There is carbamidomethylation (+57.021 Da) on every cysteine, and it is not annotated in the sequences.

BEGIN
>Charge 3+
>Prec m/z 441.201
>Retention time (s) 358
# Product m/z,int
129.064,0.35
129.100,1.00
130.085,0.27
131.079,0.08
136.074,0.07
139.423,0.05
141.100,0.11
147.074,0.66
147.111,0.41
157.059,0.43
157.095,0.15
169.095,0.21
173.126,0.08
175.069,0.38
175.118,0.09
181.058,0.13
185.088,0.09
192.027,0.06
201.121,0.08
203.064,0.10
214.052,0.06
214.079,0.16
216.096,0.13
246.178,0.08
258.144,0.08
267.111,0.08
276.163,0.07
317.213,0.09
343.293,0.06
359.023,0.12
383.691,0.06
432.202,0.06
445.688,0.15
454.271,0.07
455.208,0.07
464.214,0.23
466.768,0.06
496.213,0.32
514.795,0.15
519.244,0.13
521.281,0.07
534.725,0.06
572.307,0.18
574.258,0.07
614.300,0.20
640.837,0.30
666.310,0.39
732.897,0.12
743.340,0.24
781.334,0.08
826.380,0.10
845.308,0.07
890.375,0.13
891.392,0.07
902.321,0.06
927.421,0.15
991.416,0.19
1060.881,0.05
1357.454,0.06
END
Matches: {"SSGVTM[Oxidation]ECHAVK": "99%"}
Mods: oxidation on M6
Calculated monoisotopic mass: 1320.5802 Da
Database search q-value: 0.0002
Observed mass: 1320.581 Da
Fragment annotation: 129.100 y1-H2O; 130.085 y1-NH3; 147.074 a2; 147.111 y1; 157.059 b2-H2O; 157.095 internal GV; 173.126 internal VT-CO; 175.069 b2; 201.121 internal VT; 214.079 b3-H2O; 246.178 y2; 317.213 y3; 432.202 b5; 445.688 y7^2; 454.271 y4; 464.214 y8-CH4SO^2; 496.213 y8^2; 574.258 y10^2; 614.300 y5; 743.340 y6; 826.380 y7-CH4SO; 890.375 y7; 927.421 y8-CH4SO; 991.416 y8

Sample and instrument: Species: Arabidopsis thaliana. Protein cleavage by trypsin. Acquisition details: instrument Orbitrap Exploris 480, fragmentation HCD.